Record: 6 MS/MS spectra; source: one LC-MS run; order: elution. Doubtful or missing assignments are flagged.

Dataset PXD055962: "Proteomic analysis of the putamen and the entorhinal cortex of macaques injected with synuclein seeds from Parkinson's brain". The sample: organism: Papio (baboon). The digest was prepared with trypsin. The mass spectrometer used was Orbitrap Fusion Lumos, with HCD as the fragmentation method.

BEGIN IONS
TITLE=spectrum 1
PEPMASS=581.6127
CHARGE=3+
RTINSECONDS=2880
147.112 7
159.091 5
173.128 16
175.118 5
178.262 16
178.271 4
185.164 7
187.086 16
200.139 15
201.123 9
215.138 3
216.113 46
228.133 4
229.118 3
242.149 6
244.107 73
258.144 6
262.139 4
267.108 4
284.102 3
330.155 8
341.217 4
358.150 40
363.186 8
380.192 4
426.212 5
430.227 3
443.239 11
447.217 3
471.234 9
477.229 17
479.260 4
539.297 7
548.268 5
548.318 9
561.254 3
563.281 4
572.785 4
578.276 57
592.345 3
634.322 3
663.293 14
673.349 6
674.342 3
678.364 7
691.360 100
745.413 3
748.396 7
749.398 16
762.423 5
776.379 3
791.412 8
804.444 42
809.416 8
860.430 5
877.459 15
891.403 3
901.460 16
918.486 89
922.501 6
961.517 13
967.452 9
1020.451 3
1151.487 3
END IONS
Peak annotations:
mz,ion
147.112,y(1)
262.139,y(2)
447.217,y(4)
548.268,y(5)
663.293,y(6)
776.379,y(7)
891.403,y(8)
1020.451,y(9)
1151.487,y(10)
479.260,b(4)
592.345,b(5)
967.452,b(8)
Top hit: IIDHIMEDLDTNADK [90%]
From protein: Protein S100 (S100A9, A0A8I5MWC1)
Neutral mass: 1741.816 Da
Likely interfering peptide: GWNILTNSEK (2+), giving b(2) 244.107, b(3) 358.150, y(3) 363.186, b(4) 471.234, y(4) 477.229, y(5) 578.276, y(6) 691.360, y(7) 804.444, y(8) 918.486

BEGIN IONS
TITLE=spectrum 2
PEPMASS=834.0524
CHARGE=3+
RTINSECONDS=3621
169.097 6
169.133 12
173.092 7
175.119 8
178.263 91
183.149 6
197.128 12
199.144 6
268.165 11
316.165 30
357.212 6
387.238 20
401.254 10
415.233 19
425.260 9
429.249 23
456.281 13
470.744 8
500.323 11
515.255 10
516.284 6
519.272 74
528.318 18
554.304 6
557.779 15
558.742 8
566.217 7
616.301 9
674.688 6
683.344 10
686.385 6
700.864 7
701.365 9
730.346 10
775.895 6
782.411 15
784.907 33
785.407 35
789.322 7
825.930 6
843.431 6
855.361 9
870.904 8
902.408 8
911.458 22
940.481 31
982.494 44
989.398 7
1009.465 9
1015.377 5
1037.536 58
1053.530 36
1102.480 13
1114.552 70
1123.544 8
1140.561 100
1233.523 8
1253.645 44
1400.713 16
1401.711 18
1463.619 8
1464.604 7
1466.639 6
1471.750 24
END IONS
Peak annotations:
mz,ion
175.119,y(1)
515.255,y(4)
616.301,y(5)
730.346,y(6)
843.431,y(7)
940.481,y(8)
470.744,y(8)++
1037.536,y(9)
519.272,y(9)++
989.398,b(8)
1102.480,b(9)
1233.523,b(10)
1463.619,b(12)
173.092,a(2)
789.322,PEDHYF internal
Top hit: AEPEDHYFLMTEPPLNTPENR [99%]
Neutral mass: 2499.135 Da
Likely interfering peptide: VPAFLSAAEVEEHLR (2+), giving b(2) 197.128, b(3) 268.165, b(4) 415.233, y(3) 425.260, b(5) 528.318, y(4) 554.304, y(5) 683.344, b(7) 686.385, y(6) 782.411, y(7) 911.458, y(8) 982.494, y(9) 1053.530, y(10) 1140.561, y(11) 1253.645, y(12) 1400.713, y(13) 1471.750

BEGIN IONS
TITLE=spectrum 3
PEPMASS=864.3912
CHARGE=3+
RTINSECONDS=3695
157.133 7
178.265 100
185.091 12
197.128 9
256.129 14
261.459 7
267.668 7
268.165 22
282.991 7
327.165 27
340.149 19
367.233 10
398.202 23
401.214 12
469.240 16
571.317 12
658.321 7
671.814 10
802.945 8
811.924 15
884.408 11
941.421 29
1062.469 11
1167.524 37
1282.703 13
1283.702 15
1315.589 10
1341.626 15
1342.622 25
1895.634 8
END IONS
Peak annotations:
mz,ion
401.214,y(3)
884.408,y(8)
941.421,y(9)
1167.524,y(11)
185.091,b(2)
256.129,b(3)
327.165,b(4)
398.202,b(5)
469.240,b(6)
Top hit: (ac)-AAAAAAGPSPGSGPGDFPEGPEGEAPER [90%]
From protein: Vacuolar protein sorting-associated protein 51 homolog (VPS51, A0A096N0J4)
Neutral mass: 2590.152 Da

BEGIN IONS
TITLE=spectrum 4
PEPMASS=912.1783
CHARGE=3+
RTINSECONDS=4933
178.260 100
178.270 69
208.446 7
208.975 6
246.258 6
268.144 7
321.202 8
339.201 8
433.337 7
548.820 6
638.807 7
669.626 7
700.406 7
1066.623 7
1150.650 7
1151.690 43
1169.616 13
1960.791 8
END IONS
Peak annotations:
mz,ion
700.406,y(6)
1151.690,y(11)
1169.616,b(10)
Top hit: NQVTQLKEEVPGFIPGLAILQIGNR [60%] / none of these [40%]
Neutral mass: 2733.513 Da

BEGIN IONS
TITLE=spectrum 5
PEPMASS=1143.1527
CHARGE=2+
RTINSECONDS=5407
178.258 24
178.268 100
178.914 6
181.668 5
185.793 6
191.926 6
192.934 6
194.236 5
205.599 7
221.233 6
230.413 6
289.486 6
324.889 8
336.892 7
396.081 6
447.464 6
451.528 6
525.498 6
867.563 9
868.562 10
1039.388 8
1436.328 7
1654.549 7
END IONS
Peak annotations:
mz,ion
867.563,y(8)
Top hit: VIFLQGGGSGQFGAVPLNLIGLK [60%] / none of these [40%]
Neutral mass: 2284.291 Da

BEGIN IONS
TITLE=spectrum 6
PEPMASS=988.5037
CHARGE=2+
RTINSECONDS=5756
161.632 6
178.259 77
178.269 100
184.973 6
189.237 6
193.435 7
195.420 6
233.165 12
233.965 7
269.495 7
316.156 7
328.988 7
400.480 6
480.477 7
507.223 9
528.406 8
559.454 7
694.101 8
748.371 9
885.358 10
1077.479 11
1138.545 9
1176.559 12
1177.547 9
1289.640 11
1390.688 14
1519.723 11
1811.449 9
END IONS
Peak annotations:
mz,ion
507.223,y(4)
748.371,y(6)
1077.479,y(9)
1176.559,y(10)
1289.640,y(11)
1390.688,y(12)
1519.723,y(13)
233.165,a(2)
Top hit: IFPVETLVEEAIQC(cam)AEK [90%]
From protein: Enoyl-CoA hydratase, mitochondrial (ECHS1, A0A096NSZ6)
Neutral mass: 1974.993 Da